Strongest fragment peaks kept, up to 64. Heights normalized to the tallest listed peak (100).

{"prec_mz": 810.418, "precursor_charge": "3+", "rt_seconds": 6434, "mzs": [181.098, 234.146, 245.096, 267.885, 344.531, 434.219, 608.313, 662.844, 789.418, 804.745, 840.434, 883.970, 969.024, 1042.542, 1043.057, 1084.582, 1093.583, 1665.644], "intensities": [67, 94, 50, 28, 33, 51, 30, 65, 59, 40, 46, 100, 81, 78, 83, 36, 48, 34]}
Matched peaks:
ion	m/z
y2	234.15
y4	434.22
y13++	662.84
y17++	883.97
y19++	969.02
y20++	1042.54
b2	245.10
y21-NH3++	1084.58
b2-CH4SO	181.10
b16-NH3++	840.43
parent-NH3+++	804.75
Assignment: M[Oxidation]PTFGLSLLEPRPSGPEAVAESK
Est. probability: 0.90
Other contenders: none close
Modified residues: oxidation on M1
Matched intensity: 69%
Protein: Periaxin (Prx, O55103)
Organism: Mus musculus
Observed mass: 2428.232 Da

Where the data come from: The sample was prepared from Mus musculus. Digestion protease: trypsin. Instrument: Orbitrap Exploris 480, HCD.